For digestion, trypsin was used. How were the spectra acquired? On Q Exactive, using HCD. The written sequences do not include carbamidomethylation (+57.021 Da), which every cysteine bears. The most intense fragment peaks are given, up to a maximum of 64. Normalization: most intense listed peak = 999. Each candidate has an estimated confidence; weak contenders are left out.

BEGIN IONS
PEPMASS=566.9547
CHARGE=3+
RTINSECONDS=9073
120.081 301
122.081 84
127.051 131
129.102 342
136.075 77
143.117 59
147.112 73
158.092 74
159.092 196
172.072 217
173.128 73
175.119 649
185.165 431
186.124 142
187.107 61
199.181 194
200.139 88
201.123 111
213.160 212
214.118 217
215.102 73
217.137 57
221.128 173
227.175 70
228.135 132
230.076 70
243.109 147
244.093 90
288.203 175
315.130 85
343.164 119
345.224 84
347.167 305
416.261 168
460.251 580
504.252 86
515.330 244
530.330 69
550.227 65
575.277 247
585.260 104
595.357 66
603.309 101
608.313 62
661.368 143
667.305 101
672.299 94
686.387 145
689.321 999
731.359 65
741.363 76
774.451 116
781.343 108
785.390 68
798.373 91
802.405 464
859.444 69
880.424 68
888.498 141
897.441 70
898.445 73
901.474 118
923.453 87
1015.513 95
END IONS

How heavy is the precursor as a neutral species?
1697.842 Da, obtained as 3 × (m/z − 1.00728).

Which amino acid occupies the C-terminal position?
Arginine (R).

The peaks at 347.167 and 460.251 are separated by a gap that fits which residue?
A difference of 113.084 is observed; it matches leucine or isoleucine (L/I), residue mass 113.084.

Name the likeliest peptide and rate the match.
GNAQDVVNVINDIGDR - 90%

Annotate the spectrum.
| m/z | ion |
|---|---|
| 158.092 | y(1)-NH3 |
| 172.072 | b(2) |
| 175.119 | y(1) |
| 185.165 | VI-CO internal |
| 186.124 | VN-CO internal |
| 187.107 | DV-CO internal |
| 200.139 | IN-CO internal |
| 213.160 | VI internal |
| 214.118 | VN internal |
| 215.102 | DV internal |
| 228.135 | IN internal |
| 230.076 | ND internal |
| 243.109 | b(3) |
| 244.093 | QD internal |
| 315.130 | AQD internal |
| 343.164 | QDV internal |
| 347.167 | y(3) |
| 460.251 | y(4) |
| 575.277 | y(5) |
| 585.260 | b(6) |
| 667.305 | b(7)-NH3 |
| 672.299 | y(6)-NH3 |
| 689.321 | y(6) |
| 781.343 | b(8)-NH3 |
| 798.373 | b(8) |
| 802.405 | y(7) |
| 880.424 | b(9)-NH3 |
| 897.441 | b(9) |
| 898.445 | b(9) M+1 |
| 901.474 | y(8) |
| 1015.513 | y(9) |

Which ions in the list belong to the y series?
y1, y3, y4, y5, y6, y7, y8 and y9.

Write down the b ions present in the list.
b2, b3, b6, b8 and b9.